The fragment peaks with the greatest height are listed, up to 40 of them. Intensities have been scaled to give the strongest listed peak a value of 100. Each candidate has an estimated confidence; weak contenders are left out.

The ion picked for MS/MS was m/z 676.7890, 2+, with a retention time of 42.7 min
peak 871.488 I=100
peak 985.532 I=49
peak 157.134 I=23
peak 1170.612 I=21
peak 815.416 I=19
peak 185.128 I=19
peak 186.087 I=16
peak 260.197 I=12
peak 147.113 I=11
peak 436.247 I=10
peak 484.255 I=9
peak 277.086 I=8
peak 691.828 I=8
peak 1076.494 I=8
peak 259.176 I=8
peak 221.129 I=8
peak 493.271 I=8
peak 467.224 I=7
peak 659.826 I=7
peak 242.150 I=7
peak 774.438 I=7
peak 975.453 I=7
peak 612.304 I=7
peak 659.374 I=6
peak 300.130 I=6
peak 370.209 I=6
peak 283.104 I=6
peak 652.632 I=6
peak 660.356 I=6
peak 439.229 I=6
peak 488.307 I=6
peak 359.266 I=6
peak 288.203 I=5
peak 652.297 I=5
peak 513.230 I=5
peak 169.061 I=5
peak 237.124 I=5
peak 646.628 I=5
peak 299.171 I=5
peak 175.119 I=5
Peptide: M(ox)ETC(cam)PLDDDLK
P(correct): 0.90
Also possible: none in contention
Calculated monoisotopic mass: 1351.5636 Da; Share of listed intensity explained: 14%; Protein: Utrophin (UTRN, A0AAA9TJR2); Species: Bos taurus; Order not fixed by the main ion series: M1-E2, P5-D9
Peak annotations: 147.113 y1, 260.197 y2, 815.416 y7, 975.453 y8, 1076.494 y9, 277.086 b2

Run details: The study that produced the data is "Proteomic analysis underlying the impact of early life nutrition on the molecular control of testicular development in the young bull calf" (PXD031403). Sample species: Bos taurus. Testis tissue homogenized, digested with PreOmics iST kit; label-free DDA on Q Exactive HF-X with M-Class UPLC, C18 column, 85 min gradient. Sample details: material: testes parenchyma. The digest was prepared with trypsin. Fragmentation = HCD.